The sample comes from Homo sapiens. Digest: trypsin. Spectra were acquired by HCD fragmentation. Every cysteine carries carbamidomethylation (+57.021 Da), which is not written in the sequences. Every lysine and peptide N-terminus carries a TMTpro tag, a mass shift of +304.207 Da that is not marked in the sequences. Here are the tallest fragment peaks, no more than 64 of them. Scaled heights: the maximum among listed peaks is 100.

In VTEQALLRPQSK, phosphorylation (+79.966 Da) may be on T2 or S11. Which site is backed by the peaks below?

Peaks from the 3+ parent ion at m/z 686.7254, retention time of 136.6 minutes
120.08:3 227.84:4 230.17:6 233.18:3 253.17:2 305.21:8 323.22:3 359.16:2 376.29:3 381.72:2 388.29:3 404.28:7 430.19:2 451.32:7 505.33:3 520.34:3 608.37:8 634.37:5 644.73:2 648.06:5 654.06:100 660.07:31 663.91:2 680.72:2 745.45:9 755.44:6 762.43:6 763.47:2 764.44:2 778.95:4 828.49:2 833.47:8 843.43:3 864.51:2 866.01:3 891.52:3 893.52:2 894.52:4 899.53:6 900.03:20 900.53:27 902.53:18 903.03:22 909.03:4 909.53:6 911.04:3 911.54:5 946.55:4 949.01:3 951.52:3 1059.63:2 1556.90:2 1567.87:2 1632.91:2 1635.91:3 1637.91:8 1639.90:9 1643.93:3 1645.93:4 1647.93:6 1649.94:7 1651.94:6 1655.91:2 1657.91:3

Site assignment: S11 (VTEQALLRPQS[Phospho]K). The evidence from b8^2 at 608.37, b4 at 762.43 and b5 at 833.47 fits S11 and not T2.

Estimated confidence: 99%
Peak assignments: y1 451.32 | y4 843.43 | b1 404.28 | b2 505.33 | b3 634.37 | b4 762.43 | b5 833.47 | b6 946.55 | b7 1059.63 | b8^2 608.37 | y2-H3PO4 520.34 | y4-H3PO4 745.45 | y9-H3PO4^2 663.91 | y11-H3PO4 1556.90 | y11-H3PO4^2 778.95 | b11-H3PO4^2 755.44 | a1 376.29 | prec-H3PO4^3 654.06 | prec-H2O^3 680.72 | internal TEQ 359.16 | internal TEQA 430.19 | cleaved tag 305.21